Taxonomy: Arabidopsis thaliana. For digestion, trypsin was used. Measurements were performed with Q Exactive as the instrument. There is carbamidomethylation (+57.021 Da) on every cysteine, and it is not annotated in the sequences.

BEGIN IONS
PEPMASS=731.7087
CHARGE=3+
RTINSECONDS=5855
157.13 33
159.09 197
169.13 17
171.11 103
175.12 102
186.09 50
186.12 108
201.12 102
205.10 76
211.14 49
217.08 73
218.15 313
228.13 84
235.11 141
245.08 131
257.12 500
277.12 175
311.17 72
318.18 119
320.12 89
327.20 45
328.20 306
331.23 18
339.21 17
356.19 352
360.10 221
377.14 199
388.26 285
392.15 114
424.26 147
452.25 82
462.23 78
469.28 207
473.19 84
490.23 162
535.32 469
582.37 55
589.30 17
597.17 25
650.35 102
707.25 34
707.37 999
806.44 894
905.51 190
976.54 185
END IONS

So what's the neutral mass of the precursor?
2192.104 Da = 3 × (m/z − 1.00728).

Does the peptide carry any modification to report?
None to report.

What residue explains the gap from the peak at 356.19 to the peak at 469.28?
Delta = 113.09; match: leucine or isoleucine (L/I) (residue mass 113.08).

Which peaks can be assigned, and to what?
- int AV, 171.11
- int AN, 186.09
- y2-NH3, 201.12
- int FG, 205.10
- int DE-CO, 217.08
- y2, 218.15
- int DE, 245.08
- b3, 257.12
- int FE, 277.12
- int FGL, 318.18
- int GDF, 320.12
- int NVL, 327.20
- a4, 328.20
- y3, 331.23
- b4, 356.19
- int DED, 360.10
- int GDFG, 377.14
- y4, 388.26
- int EDF, 392.15
- b5-NH3, 452.25
- b5, 469.28
- int LDED, 473.19
- y5, 535.32
- y6, 650.35
- y7, 707.37
- y8, 806.44
- y9, 905.51
- y10, 976.54

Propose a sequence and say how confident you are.
AANVLLDEDFEAVVGDFGLAK
Certainty: 99%

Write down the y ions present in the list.
y2, y3, y4, y5, y6, y7, y8, y9 and y10.